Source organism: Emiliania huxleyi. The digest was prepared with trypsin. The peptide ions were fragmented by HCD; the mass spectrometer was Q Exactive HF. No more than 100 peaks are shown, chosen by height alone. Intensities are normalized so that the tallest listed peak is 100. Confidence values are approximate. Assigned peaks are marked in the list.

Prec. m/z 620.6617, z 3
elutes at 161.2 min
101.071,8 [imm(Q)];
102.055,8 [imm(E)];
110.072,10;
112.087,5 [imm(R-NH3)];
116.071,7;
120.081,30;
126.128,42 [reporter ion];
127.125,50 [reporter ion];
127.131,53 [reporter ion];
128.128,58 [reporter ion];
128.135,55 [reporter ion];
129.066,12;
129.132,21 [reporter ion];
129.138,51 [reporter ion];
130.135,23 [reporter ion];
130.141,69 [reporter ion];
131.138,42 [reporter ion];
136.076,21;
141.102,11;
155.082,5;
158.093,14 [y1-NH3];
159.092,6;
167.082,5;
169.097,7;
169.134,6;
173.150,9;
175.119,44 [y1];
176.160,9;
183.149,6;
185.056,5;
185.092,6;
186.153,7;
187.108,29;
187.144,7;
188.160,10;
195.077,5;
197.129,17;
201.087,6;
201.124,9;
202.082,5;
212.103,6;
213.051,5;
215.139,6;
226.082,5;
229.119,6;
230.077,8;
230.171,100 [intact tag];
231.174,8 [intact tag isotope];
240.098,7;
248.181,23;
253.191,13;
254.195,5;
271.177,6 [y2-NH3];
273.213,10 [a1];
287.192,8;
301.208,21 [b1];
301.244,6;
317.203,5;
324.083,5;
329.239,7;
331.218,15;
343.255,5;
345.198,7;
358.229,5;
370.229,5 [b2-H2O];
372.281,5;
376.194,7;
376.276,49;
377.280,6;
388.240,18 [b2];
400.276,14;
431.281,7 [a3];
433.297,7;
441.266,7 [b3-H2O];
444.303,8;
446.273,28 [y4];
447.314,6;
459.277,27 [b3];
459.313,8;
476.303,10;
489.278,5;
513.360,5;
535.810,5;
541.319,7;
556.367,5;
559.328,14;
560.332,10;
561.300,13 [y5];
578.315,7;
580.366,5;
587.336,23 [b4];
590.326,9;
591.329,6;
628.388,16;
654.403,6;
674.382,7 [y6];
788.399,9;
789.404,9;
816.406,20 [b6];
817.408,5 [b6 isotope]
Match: [TMT6plex]-ASAQNDLEQLDSALR 0.99
Precursor error: +2.4 ppm
Matched intensity: 57%
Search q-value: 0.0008
Precursor neutral mass: 1858.963 Da
Order not shown by the fragments: N5-D6, L7-Q9, S12-L14